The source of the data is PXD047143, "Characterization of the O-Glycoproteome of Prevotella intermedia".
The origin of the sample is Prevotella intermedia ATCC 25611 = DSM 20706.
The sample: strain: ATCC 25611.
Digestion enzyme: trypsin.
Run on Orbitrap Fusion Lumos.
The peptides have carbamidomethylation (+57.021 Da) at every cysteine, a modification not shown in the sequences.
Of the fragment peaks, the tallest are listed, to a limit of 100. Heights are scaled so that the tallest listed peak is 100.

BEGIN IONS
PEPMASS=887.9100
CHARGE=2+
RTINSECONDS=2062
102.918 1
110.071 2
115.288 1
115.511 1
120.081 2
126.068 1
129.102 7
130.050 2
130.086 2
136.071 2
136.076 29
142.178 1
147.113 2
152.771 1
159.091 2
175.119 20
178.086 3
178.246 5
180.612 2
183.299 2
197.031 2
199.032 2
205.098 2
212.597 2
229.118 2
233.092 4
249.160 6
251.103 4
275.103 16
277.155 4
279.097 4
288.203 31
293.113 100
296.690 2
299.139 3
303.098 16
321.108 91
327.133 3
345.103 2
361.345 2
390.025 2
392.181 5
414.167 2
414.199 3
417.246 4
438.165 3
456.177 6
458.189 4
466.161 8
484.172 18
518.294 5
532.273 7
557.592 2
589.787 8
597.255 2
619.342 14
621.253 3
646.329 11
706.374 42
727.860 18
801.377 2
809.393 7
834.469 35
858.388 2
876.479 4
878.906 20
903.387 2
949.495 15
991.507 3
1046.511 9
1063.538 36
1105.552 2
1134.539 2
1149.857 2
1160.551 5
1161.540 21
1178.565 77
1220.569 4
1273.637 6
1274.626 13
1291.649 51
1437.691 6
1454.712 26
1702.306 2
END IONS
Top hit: [+42.0106]-DYYLDNDKSTTEIR (confidence 85%); else something else (confidence 15%)
Chemical formula: C76H115N19O30; Precursor error: -0.2 ppm; Bonds covered: 13 of 13; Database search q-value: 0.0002; Neutral mass: 1773.805 Da
Annotation:
293.113: a2
321.108: b2
1178.565: y10
1291.649: y11
706.374: y6
1063.538: y9
834.469: y7
288.203: y2
136.076: imm Y
1454.712: y12
1161.540: y10-17
878.906: p-18^2
175.119: y1
484.172: b3
727.860: y12^2
303.098: b2-18
949.495: y8
619.342: y5
1274.626: y11-17
646.329: y11^2
1046.511: y9-17
466.161: b3-18
589.787: y10^2
809.393: y13^2
532.273: y9^2
456.177: a3
1437.691: y12-17
249.160: int(YL-28)
1273.637: y11-18
518.294: y4
1160.551: y10-18
392.181: int(YLD)
277.155: int(YL)
458.189: int(LDND)
417.246: y3
299.139: int(YY-28)
327.133: int(YY)
597.255: b4
229.118: int(LD)
345.103: int(DND)
130.050: a1